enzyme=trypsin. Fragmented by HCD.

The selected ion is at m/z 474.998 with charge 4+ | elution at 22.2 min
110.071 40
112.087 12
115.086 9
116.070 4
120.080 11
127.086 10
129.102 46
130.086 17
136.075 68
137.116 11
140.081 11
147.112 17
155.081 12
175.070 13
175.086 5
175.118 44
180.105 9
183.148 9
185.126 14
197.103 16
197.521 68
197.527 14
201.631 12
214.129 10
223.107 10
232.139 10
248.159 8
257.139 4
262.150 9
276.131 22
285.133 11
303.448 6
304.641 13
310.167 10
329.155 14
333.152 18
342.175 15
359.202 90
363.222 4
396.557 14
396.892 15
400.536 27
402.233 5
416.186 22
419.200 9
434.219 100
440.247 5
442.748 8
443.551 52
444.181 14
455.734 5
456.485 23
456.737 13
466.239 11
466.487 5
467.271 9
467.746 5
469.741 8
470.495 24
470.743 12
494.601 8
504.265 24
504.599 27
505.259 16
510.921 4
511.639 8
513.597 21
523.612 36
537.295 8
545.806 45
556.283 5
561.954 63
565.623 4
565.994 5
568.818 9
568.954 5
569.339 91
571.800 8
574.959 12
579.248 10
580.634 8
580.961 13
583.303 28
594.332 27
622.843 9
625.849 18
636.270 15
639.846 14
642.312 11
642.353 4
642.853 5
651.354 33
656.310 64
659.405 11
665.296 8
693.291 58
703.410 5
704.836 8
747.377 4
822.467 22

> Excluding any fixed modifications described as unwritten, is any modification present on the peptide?
No, there is none to report.

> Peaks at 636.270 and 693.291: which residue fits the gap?
The gap amounts to 57.021; the matching residue is glycine (G) at residue mass 57.021.

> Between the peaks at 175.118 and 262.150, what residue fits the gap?
The gap equals 87.032 and corresponds to serine (S), which has a residue mass of 87.032.

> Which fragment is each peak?
175.12: y1
262.15: y2
359.20: y3
180.11: y3++
569.34: y5
402.23: y10+++
440.25: y12+++
494.60: y13+++
523.61: y14+++
561.95: y15+++
214.13: b2
329.16: b3
416.19: b4
579.25: b5
636.27: b6
693.29: b7
400.54: b11+++
443.55: b12+++
513.60: b14+++
574.96: b16+++
342.18: y3-NH3
545.81: y9-NH3++
594.33: y10-NH3++
622.84: y11-NH3++
651.35: y12-NH3++
197.10: b2-NH3
656.31: b12-NH3++
704.84: b13-NH3++
665.30: a7
470.50: precursor-H2O++++
470.74: precursor-NH3++++
127.09: int. GP-CO
155.08: int. GP
112.09: imm(R-NH3)
136.08: imm(Y)

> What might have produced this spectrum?
GRDSYGGPPRREPLPSR, probability 0.99

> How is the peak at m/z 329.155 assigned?
m/z 329.155 represents b3, namely the first 3 residues (GRD), charge 1+.

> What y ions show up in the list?
y1, y2, y3, y5, y10, y12, y13, y14 and y15.